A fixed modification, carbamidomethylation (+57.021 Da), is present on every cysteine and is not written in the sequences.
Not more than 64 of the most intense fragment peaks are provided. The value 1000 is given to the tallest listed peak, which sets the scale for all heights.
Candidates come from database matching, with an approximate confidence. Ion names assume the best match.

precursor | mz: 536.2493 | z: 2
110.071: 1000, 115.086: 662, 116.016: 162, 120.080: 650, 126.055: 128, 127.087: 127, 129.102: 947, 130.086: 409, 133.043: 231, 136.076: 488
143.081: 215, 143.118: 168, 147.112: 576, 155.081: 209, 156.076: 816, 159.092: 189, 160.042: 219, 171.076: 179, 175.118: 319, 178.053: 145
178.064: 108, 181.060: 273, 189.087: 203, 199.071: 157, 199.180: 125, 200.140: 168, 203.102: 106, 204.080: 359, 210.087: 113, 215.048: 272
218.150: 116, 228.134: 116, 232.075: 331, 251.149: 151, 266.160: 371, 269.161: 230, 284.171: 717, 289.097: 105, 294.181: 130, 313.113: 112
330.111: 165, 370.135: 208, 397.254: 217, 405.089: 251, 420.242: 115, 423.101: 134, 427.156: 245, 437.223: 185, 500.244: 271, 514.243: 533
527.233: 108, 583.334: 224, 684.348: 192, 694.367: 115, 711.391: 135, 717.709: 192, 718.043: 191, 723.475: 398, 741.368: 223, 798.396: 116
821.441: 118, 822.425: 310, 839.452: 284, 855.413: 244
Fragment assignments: {"y1 +H": 156.076, "y2 +L": 269.161, "y5 +GGM": 514.243, "y7 +GL": 684.348, "y8 +G": 741.368, "y9 +G": 798.396, "y10 +G": 855.413, "y2-H2O": 251.149, "b2-H2O": 199.071, "b4-H2O": 313.113, "b5-H2O": 370.135, "b6-H2O": 427.156, "a2": 189.087, "internal-GGL": 228.134, "immonium H": 110.071}
What it could be:
1. ESGGGGLGGMLH - 99%
Modified residues: none
Formula: C43H70N14O16S
Monoisotopic mass: 1070.4815 Da
Error: +2.4 ppm
Matched intensity: 26%
Bonds covered: 7 of 11
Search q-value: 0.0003
Cleavage: one end was not made by the enzyme

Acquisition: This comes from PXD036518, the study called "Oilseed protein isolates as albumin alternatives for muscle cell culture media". Proteins were cut into peptides with trypsin. Peptides were fragmented with HCD and the spectra were recorded on Orbitrap Exploris 480.